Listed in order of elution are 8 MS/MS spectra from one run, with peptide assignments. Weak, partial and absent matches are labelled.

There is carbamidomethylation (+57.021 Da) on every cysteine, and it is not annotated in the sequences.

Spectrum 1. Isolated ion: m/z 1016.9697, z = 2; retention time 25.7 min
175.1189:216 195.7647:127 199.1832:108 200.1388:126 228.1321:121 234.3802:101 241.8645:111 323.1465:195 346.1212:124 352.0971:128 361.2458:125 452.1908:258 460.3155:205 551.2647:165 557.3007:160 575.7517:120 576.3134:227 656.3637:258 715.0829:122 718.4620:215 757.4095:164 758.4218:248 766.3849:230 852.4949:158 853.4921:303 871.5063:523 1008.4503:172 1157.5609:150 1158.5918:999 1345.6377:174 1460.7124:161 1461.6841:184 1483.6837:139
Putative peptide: NLCGQSSQPLNEEGSEKR (confidence 90%)
Backbone bonds with an ion: 5 of 17
Measured neutral mass: 2031.925 Da
Interpreted peaks:
175.1189 216 y1
195.7647 127 ?
199.1832 108 ?
200.1388 126 a2
228.1321 121 b2
234.3802 101 ?
241.8645 111 ?
323.1465 195 ?
346.1212 124 internal-CGQ
352.0971 128 ?
361.2458 125 ?
452.1908 258 ?
460.3155 205 ?
551.2647 165 ?
557.3007 160 ?
575.7517 120 ?
576.3134 227 y5
656.3637 258 ?
715.0829 122 ?
718.4620 215 ?
757.4095 164 ?
758.4218 248 ?
766.3849 230 ?
852.4949 158 ?
853.4921 303 ?
871.5063 523 ?
1008.4503 172 prec-NH3 2+
1157.5609 150 ?
1158.5918 999 y10
1345.6377 174 ?
1460.7124 161 y13
1461.6841 184 ?
1483.6837 139 ?

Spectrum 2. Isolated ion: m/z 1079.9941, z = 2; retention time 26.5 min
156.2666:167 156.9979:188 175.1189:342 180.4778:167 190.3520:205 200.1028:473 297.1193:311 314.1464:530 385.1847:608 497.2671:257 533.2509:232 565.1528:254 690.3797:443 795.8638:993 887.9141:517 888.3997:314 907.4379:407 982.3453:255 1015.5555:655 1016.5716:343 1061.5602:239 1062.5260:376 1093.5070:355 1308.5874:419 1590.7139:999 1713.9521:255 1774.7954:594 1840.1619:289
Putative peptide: AQNAPSPGQSQADSSSLEQEK (confidence 90%)
Backbone bonds with an ion: 8 of 20
Measured neutral mass: 2157.974 Da
Interpreted peaks:
156.2666 167 ?
156.9979 188 ?
175.1189 342 ?
180.4778 167 ?
190.3520 205 ?
200.1028 473 b2
297.1193 311 b3-NH3
314.1464 530 b3
385.1847 608 b4
497.2671 257 ?
533.2509 232 y4
565.1528 254 ?
690.3797 443 ?
795.8638 993 y15 2+
887.9141 517 y17 2+
888.3997 314 ?
907.4379 407 y8
982.3453 255 ?
1015.5555 655 ?
1016.5716 343 ?
1061.5602 239 ?
1062.5260 376 ?
1093.5070 355 y10
1308.5874 419 y12
1590.7139 999 y15
1713.9521 255 ?
1774.7954 594 y17
1840.1619 289 ?

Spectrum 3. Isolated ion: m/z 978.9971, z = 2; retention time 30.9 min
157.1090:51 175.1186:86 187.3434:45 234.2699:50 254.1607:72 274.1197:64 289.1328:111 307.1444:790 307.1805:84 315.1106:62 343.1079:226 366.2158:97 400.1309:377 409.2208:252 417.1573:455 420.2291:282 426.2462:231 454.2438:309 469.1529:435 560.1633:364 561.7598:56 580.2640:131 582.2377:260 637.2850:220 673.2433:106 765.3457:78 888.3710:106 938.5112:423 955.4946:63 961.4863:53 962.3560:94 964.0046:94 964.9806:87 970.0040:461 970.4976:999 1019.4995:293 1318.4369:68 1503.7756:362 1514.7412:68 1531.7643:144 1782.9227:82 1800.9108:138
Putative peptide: RPAEPGGPQEPGLASSPPGR (confidence 90%)
Backbone bonds with an ion: 6 of 19
Measured neutral mass: 1955.980 Da
Interpreted peaks:
157.1090 51 y1-H2O
175.1186 86 y1
187.3434 45 ?
234.2699 50 ?
254.1607 72 b2
274.1197 64 ?
289.1328 111 ?
307.1444 790 ?
307.1805 84 ?
315.1106 62 ?
343.1079 226 ?
366.2158 97 ?
400.1309 377 ?
409.2208 252 y4-NH3
417.1573 455 ?
420.2291 282 ?
426.2462 231 y4
454.2438 309 b4
469.1529 435 ?
560.1633 364 ?
561.7598 56 ?
580.2640 131 ?
582.2377 260 ?
637.2850 220 ?
673.2433 106 ?
765.3457 78 ?
888.3710 106 ?
938.5112 423 y10
955.4946 63 ?
961.4863 53 ?
962.3560 94 ?
964.0046 94 ?
964.9806 87 ?
970.0040 461 prec-H2O 2+
970.4976 999 prec-NH3 2+
1019.4995 293 b10
1318.4369 68 ?
1503.7756 362 y16
1514.7412 68 b16-NH3
1531.7643 144 b16
1782.9227 82 b19
1800.9108 138 y19

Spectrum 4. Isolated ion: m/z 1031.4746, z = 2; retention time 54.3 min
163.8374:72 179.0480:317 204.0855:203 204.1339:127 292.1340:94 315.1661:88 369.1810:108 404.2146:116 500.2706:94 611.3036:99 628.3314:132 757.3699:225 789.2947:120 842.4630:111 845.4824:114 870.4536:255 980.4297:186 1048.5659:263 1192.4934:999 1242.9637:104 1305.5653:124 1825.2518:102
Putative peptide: LEKEEQIPDGMCIDAEGK (confidence 90%)
Backbone bonds with an ion: 5 of 17
Measured neutral mass: 2060.935 Da
Interpreted peaks:
163.8374 72 ?
179.0480 317 ?
204.0855 203 ?
204.1339 127 y2
292.1340 94 ?
315.1661 88 y3-H2O
369.1810 108 ?
404.2146 116 y4
500.2706 94 b4
611.3036 99 b5-H2O
628.3314 132 ?
757.3699 225 b6
789.2947 120 ?
842.4630 111 a7
845.4824 114 ?
870.4536 255 b7
980.4297 186 ?
1048.5659 263 ?
1192.4934 999 y11
1242.9637 104 ?
1305.5653 124 ?
1825.2518 102 ?

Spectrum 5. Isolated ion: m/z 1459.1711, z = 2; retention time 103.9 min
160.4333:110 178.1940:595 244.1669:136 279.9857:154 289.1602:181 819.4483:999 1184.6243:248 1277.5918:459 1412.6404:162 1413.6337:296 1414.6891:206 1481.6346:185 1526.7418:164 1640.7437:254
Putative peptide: VGHMSSVELDDELLDPDMDPPHPFPK (confidence 60%)
Measured neutral mass: 2916.328 Da
Interpreted peaks:
160.4333 110 ?
178.1940 595 ?
244.1669 136 y2
279.9857 154 ?
289.1602 181 ?
819.4483 999 y7
1184.6243 248 ?
1277.5918 459 y11
1412.6404 162 b13
1413.6337 296 ?
1414.6891 206 ?
1481.6346 185 ?
1526.7418 164 ?
1640.7437 254 b15

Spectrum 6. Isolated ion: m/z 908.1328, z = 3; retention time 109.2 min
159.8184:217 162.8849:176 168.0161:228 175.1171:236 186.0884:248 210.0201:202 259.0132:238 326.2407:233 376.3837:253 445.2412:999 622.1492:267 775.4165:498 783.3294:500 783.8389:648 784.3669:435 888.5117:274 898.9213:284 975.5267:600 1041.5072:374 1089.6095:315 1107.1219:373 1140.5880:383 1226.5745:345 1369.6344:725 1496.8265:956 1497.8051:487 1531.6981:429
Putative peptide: ANSGLSMESIHVPDPVISIAMKPSNK (confidence 90%)
Backbone bonds with an ion: 7 of 25
Measured neutral mass: 2721.377 Da
Interpreted peaks:
159.8184 217 ?
162.8849 176 ?
168.0161 228 ?
175.1171 236 ?
186.0884 248 b2
210.0201 202 ?
259.0132 238 ?
326.2407 233 ?
376.3837 253 ?
445.2412 999 y4
622.1492 267 ?
775.4165 498 y7
783.3294 500 ?
783.8389 648 ?
784.3669 435 ?
888.5117 274 y8
898.9213 284 ?
975.5267 600 y9
1041.5072 374 ?
1089.6095 315 ?
1107.1219 373 ?
1140.5880 383 y21 2+
1226.5745 345 b12
1369.6344 725 ?
1496.8265 956 y14
1497.8051 487 ?
1531.6981 429 ?

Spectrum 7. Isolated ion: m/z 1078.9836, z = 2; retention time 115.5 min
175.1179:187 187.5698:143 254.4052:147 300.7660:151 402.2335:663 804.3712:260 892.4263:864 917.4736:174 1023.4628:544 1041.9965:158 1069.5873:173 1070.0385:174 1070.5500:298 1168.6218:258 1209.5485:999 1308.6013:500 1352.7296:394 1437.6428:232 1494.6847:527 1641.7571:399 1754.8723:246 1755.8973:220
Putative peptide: LGQGCFGEVWMGTWNGTTR (confidence 90%)
Backbone bonds with an ion: 8 of 18
Measured neutral mass: 2155.953 Da
Interpreted peaks:
175.1179 187 y1
187.5698 143 ?
254.4052 147 ?
300.7660 151 ?
402.2335 663 ?
804.3712 260 ?
892.4263 864 y8
917.4736 174 ?
1023.4628 544 y9
1041.9965 158 ?
1069.5873 173 ?
1070.0385 174 ?
1070.5500 298 ?
1168.6218 258 ?
1209.5485 999 y10
1308.6013 500 y11
1352.7296 394 ?
1437.6428 232 y12
1494.6847 527 y13
1641.7571 399 y14
1754.8723 246 ?
1755.8973 220 ?

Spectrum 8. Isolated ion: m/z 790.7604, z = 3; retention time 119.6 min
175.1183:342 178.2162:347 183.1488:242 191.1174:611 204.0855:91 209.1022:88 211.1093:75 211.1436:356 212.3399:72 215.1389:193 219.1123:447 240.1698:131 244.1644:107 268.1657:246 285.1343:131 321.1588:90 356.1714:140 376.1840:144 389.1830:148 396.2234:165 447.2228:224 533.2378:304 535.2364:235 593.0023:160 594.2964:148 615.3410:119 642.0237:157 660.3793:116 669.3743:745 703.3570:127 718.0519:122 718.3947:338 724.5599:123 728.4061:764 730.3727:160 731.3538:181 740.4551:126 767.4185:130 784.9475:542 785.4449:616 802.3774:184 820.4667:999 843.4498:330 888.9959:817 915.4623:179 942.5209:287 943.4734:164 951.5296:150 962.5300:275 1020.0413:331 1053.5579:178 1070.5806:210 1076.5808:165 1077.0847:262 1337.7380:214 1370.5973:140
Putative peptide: AFLDFHALPYQVVEVNPVRR (confidence 90%)
Backbone bonds with an ion: 9 of 19
Measured neutral mass: 2369.259 Da
Interpreted peaks:
175.1183 342 y1
178.2162 347 ?
183.1488 242 internal-LP-CO
191.1174 611 a2
204.0855 91 ?
209.1022 88 internal-HA
211.1093 75 ?
211.1436 356 internal-LP
212.3399 72 ?
215.1389 193 ?
219.1123 447 b2
240.1698 131 ?
244.1644 107 ?
268.1657 246 ?
285.1343 131 internal-FH
321.1588 90 ?
356.1714 140 internal-FHA
376.1840 144 internal-FLD
389.1830 148 internal-PYQ
396.2234 165 ?
447.2228 224 b4
533.2378 304 ?
535.2364 235 ?
593.0023 160 ?
594.2964 148 b5
615.3410 119 ?
642.0237 157 ?
660.3793 116 ?
669.3743 745 ?
703.3570 127 a6
718.0519 122 ?
718.3947 338 ?
724.5599 123 ?
728.4061 764 y12 2+
730.3727 160 ?
731.3538 181 b6
740.4551 126 y6
767.4185 130 ?
784.9475 542 y13 2+
785.4449 616 y13 2+ isotope
802.3774 184 ?
820.4667 999 y14 2+
843.4498 330 ?
888.9959 817 y15 2+
915.4623 179 b8
942.5209 287 ?
943.4734 164 ?
951.5296 150 y8-NH3
962.5300 275 y16 2+
1020.0413 331 y17 2+
1053.5579 178 ?
1070.5806 210 ?
1076.5808 165 y18 2+
1077.0847 262 y18 2+ isotope
1337.7380 214 ?
1370.5973 140 ?

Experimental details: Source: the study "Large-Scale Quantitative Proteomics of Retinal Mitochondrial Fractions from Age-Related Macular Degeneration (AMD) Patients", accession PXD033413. Sample source (organism): Homo sapiens. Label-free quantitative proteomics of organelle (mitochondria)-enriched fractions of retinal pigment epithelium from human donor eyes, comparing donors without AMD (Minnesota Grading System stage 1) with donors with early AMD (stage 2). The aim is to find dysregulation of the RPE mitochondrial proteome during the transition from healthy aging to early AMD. The sample: material: retinal pigment epithelium, organelle-enriched fraction; clinical group: early AMD (Minnesota Grading System stage 2). Protein cleavage by trypsin. Instrument of acquisition: Orbitrap Fusion Lumos.